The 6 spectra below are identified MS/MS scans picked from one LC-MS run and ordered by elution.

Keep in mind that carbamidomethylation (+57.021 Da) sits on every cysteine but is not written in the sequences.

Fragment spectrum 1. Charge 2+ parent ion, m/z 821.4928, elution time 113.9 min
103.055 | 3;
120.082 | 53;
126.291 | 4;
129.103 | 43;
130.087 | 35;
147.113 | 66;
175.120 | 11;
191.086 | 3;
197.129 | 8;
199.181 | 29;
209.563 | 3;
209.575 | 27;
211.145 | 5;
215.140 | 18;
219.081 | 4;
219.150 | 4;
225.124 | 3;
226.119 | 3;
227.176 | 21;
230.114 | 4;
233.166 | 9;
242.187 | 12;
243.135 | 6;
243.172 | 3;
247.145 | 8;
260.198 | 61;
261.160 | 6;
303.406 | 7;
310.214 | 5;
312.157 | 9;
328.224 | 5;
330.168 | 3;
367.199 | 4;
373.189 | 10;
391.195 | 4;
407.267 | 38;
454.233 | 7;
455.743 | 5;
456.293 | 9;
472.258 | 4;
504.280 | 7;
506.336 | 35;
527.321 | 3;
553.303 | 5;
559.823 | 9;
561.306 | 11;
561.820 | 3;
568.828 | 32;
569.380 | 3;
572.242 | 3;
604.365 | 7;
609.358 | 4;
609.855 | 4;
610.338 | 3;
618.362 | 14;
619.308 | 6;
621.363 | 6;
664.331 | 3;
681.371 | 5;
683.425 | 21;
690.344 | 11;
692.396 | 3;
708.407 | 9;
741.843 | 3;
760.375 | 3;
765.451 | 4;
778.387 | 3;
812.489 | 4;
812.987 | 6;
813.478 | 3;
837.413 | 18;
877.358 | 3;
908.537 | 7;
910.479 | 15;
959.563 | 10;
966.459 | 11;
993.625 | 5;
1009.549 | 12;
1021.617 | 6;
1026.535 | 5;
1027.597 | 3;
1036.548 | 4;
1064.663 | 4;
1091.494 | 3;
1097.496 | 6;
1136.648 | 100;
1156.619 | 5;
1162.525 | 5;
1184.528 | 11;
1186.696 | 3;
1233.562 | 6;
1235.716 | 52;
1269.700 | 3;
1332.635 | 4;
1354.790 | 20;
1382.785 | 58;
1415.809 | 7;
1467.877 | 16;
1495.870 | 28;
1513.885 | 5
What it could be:
- LLTQARPQLDVFLK, 99%
Ion assignments:
F immonium 120.08
y1-H2O+ 129.10
y1-NH3+ 130.09
y1+ 147.11
internal LT-H2O 197.13
a2+ 199.18
internal LT 215.14
internal VF-CO 219.15
internal PQ 226.12
b2+ 227.18
internal TQ 230.11
internal FL-CO 233.17
y2-H2O+ 242.19
y2-NH3+ 243.17
internal VF 247.15
y2+ 260.20
internal FL 261.16
b3-H2O+ 310.21
b3+ 328.22
y3+ 407.27
internal PQLD 454.23
y4+ 506.34
b5+ 527.32
internal PQLDV 553.30
b10-H2O++ 559.82
b10++ 568.83
b11-H2O++ 609.36
b11-H2O++ 13C 609.86
b11++ 618.36
y5+ 621.36
b6+ 683.43
y12++ 708.41
precursor-H2O++ 812.49
precursor-H2O++ 13C 812.99
b8+ 908.54
y8+ 959.56
a9+ 993.63
b9+ 1021.62
b10+ 1136.65
y10+ 1186.70
b11+ 1235.72
a12+ 1354.79
b12+ 1382.79
y12+ 1415.81
a13+ 1467.88
b13+ 1495.87

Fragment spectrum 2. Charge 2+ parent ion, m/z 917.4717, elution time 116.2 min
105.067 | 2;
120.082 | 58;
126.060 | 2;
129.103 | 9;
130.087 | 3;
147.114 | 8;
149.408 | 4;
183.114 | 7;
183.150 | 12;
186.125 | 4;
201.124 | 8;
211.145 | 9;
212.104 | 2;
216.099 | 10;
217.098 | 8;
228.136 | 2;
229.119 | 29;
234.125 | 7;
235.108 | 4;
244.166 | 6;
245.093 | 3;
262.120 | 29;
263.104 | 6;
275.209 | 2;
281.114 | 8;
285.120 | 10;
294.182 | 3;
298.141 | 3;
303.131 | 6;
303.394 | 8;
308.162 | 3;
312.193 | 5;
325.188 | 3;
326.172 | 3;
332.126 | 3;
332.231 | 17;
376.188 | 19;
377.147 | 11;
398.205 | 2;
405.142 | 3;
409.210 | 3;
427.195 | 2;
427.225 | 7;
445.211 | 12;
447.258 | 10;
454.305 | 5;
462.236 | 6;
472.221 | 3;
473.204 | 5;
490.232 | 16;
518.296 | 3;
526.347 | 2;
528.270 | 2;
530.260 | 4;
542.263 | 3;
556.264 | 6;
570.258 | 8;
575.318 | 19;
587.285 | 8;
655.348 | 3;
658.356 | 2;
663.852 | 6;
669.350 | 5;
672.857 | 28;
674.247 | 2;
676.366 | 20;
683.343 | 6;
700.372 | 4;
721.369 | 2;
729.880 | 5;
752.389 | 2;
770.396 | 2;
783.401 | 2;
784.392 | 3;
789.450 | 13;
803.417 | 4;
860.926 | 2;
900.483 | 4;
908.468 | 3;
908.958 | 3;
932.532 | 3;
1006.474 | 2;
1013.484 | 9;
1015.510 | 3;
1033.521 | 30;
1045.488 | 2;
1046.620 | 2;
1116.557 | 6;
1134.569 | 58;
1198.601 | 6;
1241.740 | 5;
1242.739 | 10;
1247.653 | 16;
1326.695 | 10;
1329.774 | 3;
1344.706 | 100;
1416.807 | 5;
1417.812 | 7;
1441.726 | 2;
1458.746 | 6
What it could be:
- LDFNPLTDELTGADGKK, 99%
Ion assignments:
F immonium 120.08
y1-H2O+ 129.10
y1-NH3+ 130.09
y1+ 147.11
internal PL-CO 183.15
internal GK 186.13
a2+ 201.12
internal PL 211.15
internal NP 212.10
b2+ 229.12
internal FN-CO 234.13
internal DF-CO 235.11
internal FN 262.12
internal DF 263.10
y2+ 275.21
internal PLT-H2O 294.18
internal PLT 312.19
internal NPL 325.19
y3+ 332.23
b3+ 376.19
internal DFN 377.15
y4+ 447.26
a4+ 462.24
b4-H2O+ 472.22
b4-NH3+ 473.20
b4+ 490.23
y5+ 518.30
internal PLTDE 556.26
b5-NH3+ 570.26
y6+ 575.32
b5+ 587.29
y7-H2O+ 658.36
y13-H2O++ 663.85
internal PLTDEL 669.35
y13++ 672.86
y7+ 676.37
b6-NH3+ 683.34
b6+ 700.37
y14-NH3++ 721.37
y14++ 729.88
b7-H2O+ 783.40
b7-NH3+ 784.39
y8+ 789.45
y15++ 803.42
y16++ 860.93
y9-H2O+ 900.48
precursor-H2O++ 908.47
precursor-NH3++ 908.96
y10-H2O+ 1015.51
y10+ 1033.52
b9+ 1045.49
y11-H2O+ 1116.56
y11+ 1134.57
y12+ 1247.65
y13-H2O+ 1326.70
y13+ 1344.71
y14-NH3+ 1441.73
y14+ 1458.75

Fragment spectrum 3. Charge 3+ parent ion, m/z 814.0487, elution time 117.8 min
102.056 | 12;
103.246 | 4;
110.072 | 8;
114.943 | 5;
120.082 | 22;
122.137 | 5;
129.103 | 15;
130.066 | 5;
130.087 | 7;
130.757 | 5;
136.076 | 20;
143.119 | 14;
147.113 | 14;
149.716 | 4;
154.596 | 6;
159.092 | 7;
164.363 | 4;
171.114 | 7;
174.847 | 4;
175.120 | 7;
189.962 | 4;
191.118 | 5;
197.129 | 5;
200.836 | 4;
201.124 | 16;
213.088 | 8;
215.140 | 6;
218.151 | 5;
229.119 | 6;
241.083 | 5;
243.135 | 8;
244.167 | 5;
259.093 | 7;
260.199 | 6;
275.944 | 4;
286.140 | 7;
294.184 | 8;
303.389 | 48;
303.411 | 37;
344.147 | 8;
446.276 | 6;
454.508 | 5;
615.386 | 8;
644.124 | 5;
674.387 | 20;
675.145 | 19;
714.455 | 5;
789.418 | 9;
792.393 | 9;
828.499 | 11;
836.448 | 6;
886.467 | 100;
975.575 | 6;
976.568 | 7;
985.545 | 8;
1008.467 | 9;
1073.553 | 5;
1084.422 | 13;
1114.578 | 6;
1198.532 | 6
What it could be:
- WSTDGSGTYEIEEVPDVELGTR, 90%
Ion assignments:
E immonium 102.06
Y immonium 136.08
W immonium 159.09
y1+ 175.12
internal DVE 344.15
y4+ 446.28
y6+ 674.39
y7+ 789.42
y8+ 886.47
y9+ 985.55
b10+ 1084.42
y10+ 1114.58

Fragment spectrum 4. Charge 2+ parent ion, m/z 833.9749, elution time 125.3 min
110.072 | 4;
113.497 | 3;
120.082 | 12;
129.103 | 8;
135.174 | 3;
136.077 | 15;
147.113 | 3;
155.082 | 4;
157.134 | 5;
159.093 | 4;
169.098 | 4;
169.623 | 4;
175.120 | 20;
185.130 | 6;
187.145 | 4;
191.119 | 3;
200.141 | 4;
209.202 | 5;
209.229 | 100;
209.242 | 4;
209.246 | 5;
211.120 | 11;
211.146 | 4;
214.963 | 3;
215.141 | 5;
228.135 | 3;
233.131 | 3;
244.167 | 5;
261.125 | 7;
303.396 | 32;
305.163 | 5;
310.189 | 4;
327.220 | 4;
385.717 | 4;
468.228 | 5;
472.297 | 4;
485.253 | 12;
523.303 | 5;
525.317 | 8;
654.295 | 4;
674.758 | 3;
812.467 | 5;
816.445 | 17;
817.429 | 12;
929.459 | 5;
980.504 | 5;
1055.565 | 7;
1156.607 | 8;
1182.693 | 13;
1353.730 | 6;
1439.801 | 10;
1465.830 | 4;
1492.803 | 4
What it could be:
- ARVALTGLTVAEYFR, 90%
Ion assignments:
F immonium 120.08
Y immonium 136.08
y1+ 175.12
b2-NH3+ 211.12
y2-NH3+ 305.16
b3-NH3+ 310.19
b3+ 327.22
y3-NH3+ 468.23
y3+ 485.25
y9+ 1055.57
y10+ 1156.61
b12+ 1182.69
y13+ 1439.80

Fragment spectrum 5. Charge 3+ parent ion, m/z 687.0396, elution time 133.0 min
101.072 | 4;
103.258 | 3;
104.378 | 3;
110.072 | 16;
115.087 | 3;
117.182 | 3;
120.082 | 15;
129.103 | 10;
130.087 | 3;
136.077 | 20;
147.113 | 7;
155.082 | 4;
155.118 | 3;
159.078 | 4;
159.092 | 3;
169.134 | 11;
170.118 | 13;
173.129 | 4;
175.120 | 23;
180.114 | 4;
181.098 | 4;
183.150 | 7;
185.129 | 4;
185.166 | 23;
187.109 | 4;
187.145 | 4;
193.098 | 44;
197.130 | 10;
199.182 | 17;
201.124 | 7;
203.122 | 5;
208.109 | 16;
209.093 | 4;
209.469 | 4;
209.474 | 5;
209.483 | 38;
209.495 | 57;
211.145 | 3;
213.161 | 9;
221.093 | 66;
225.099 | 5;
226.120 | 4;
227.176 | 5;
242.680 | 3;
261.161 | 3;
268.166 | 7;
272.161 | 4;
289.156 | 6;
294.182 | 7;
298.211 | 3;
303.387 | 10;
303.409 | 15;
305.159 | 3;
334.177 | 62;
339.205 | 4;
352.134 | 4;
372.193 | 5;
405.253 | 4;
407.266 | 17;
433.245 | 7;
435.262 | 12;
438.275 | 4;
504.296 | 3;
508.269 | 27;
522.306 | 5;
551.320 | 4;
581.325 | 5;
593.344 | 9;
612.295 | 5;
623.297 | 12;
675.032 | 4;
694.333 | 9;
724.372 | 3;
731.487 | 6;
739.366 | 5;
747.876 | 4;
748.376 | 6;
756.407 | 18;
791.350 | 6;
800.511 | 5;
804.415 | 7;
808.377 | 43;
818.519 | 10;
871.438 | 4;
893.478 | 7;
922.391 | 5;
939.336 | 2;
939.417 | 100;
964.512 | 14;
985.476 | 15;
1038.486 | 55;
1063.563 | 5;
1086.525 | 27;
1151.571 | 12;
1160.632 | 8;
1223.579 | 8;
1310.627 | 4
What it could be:
- QPLILALSHTNDYASFIR, 99%
Ion assignments:
a1+ 101.07
H immonium 110.07
F immonium 120.08
Y immonium 136.08
y1+ 175.12
b2-H2O+ 208.11
b2-NH3+ 209.09
b2+ 226.12
internal ALS 272.16
b3+ 339.21
b4-NH3+ 435.26
y4-H2O+ 504.30
y4+ 522.31
y5+ 593.34
y10++ 612.30
b7-H2O+ 731.49
y13-NH3++ 739.37
y13++ 747.88
y13++ 13C 748.38
y6+ 756.41
y14++ 804.42
b8-H2O+ 818.52
y7+ 871.44
y8+ 985.48
y9+ 1086.53
y10+ 1223.58
y11+ 1310.63
Another precursor seems to contribute: GYLVMNADWFR, charge 2, m/z 686.33; its peaks: b2+ 221.09, b3+ 334.18, b4+ 433.25, y3+ 508.27, y4+ 623.30, y5+ 694.33, y6+ 808.38, y7+ 939.42, y8+ 1038.49, y9+ 1151.57

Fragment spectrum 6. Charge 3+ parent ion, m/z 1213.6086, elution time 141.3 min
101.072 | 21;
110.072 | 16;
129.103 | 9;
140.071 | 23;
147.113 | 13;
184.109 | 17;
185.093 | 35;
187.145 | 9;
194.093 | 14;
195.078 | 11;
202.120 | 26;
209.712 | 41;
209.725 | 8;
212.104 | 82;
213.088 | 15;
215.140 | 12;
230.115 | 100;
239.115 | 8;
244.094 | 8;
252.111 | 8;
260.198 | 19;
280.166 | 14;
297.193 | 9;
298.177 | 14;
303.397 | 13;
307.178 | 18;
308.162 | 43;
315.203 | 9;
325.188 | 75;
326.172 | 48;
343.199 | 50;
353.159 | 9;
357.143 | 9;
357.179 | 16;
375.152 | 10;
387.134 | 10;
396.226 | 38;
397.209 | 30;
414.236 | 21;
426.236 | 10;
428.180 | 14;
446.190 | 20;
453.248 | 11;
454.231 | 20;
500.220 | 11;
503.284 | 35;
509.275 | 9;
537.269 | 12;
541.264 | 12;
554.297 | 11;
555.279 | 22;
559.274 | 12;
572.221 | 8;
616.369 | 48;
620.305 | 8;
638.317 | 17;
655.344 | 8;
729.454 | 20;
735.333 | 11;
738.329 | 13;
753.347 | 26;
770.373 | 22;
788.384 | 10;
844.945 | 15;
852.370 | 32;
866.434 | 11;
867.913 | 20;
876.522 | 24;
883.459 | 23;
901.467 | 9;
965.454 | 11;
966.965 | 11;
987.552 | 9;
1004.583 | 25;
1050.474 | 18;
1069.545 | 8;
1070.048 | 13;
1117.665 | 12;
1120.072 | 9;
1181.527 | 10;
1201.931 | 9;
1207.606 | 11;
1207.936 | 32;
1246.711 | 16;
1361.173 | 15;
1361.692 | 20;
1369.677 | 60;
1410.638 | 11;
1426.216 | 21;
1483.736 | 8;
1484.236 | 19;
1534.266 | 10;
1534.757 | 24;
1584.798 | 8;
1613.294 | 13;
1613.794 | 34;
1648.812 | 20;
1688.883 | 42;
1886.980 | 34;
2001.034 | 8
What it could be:
- QTIAGTTDLPCEITHNPTPTEDEIQFILNEIK, 99%
Ion assignments:
a1+ 101.07
H immonium 110.07
y1-H2O+ 129.10
y1+ 147.11
internal TI-CO 187.15
a2+ 202.12
b2-H2O+ 212.10
b2-NH3+ 213.09
internal TI 215.14
b2+ 230.12
internal TH 239.12
internal NE 244.09
internal HN 252.11
y2+ 260.20
a3+ 315.20
b3-H2O+ 325.19
b3-NH3+ 326.17
b3+ 343.20
internal THN 353.16
internal LNE 357.18
internal GTTD 375.15
internal PCE 387.13
b4-H2O+ 396.23
b4-NH3+ 397.21
b4+ 414.24
b5-H2O+ 453.25
b5-NH3+ 454.23
internal LPCE 500.22
y4+ 503.28
b6-H2O+ 554.30
b6-NH3+ 555.28
internal PTEDE 572.22
y5+ 616.37
b7-H2O+ 655.34
y6+ 729.45
internal PCEITH 738.33
b8-H2O+ 770.37
b8+ 788.38
y14++ 844.95
b16-H2O++ 867.91
y7+ 876.52
b9-H2O+ 883.46
b9+ 901.47
b18-H2O++ 966.97
y8-NH3+ 987.55
y8+ 1004.58
y18++ 1069.55
y18++ 13C 1070.05
y9+ 1117.67
y19++ 1120.07
precursor-H2O+++ 1207.61
precursor-NH3+++ 1207.94
y10+ 1246.71
y23-NH3++ 1361.17
y23++ 1369.68
y24++ 1426.22
y25++ 1483.74
y25++ 13C 1484.24
y26++ 1534.27
y26++ 13C 1534.76
y28++ 1613.29
y28++ 13C 1613.79
y29++ 1648.81
y14+ 1688.88
y16+ 1886.98
y17+ 2001.03

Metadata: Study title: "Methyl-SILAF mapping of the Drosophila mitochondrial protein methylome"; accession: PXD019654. Species sampled: Drosophila melanogaster. Proteins were cut into peptides with trypsin. Tandem mass spectra were obtained by HCD.